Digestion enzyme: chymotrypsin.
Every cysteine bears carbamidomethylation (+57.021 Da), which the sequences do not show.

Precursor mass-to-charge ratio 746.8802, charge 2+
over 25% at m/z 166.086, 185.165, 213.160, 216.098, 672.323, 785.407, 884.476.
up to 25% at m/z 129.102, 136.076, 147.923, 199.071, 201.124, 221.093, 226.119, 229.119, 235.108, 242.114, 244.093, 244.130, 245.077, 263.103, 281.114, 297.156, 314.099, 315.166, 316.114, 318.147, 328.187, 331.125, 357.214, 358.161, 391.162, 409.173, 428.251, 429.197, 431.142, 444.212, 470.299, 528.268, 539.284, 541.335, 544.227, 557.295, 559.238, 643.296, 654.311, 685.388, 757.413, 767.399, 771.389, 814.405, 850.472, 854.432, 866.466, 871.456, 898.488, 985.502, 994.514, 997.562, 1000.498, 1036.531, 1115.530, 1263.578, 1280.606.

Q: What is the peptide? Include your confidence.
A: {"VLDEADKLLSQDF": "99%"}

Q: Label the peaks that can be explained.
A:
m/z 166.09: y1
m/z 281.11: y2
m/z 409.17: y3
m/z 850.47: y7
m/z 1036.53: y9
m/z 1280.61: y11
m/z 213.16: b2
m/z 328.19: b3
m/z 528.27: b5
m/z 643.30: b6
m/z 771.39: b7
m/z 884.48: b8
m/z 997.56: b9
m/z 263.10: y2-H2O
m/z 391.16: y3-H2O
m/z 1263.58: y11-NH3
m/z 866.47: b8-H2O
m/z 185.17: a2
m/z 201.12: int(LS)
m/z 216.10: int(SQ)
m/z 229.12: int(LD)
m/z 244.09: int(QD)
m/z 244.13: int(DK)
m/z 245.08: int(DE)
m/z 315.17: int(ADK)
m/z 316.11: int(DEA)
m/z 331.13: int(SQD)
m/z 357.21: int(DKL)
m/z 358.16: int(LDE)
m/z 428.25: int(ADKL)
m/z 429.20: int(LDEA)
m/z 431.14: int(DEAD)
m/z 444.21: int(EADK)
m/z 470.30: int(DKLL)

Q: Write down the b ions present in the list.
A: b2, b3, b5, b6, b7, b8 and b9.

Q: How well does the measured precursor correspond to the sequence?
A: m/z (calc) = 746.8801; error = +0.1 ppm.

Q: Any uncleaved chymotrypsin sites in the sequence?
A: Yes, 3: after L2, L8 and L9.

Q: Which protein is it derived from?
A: ATP-dependent RNA helicase cgh-1 (cgh-1, Q95YF3), residues 190 to 202.